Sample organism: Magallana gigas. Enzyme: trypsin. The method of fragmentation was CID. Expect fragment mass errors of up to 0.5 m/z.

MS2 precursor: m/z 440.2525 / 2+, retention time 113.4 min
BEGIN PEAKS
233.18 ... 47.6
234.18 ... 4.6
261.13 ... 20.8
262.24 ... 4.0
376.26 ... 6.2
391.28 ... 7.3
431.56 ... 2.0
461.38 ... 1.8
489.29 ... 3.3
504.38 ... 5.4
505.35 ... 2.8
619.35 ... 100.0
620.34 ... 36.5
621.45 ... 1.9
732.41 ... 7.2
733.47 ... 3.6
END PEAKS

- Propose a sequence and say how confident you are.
  FLDLPFK
Certainty: 99%
Lower-ranked matches: -

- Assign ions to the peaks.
  619.35 = y5, 233.18 = a2, 620.34 = y5 isotope, 261.13 = b2, 391.28 = y3, 732.41 = y6, 376.26 = b3, 504.38 = y4, 489.29 = b4

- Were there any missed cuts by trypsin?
  No, none.

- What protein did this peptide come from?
  Uncharacterized protein (A0A8W8KNR0), residues 70 to 76.

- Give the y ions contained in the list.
  y3, y4, y5 and y6.

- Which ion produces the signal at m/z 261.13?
  The annotation at m/z 261.13 is b2, which stands for the first 2 residues (FL), charge 1+.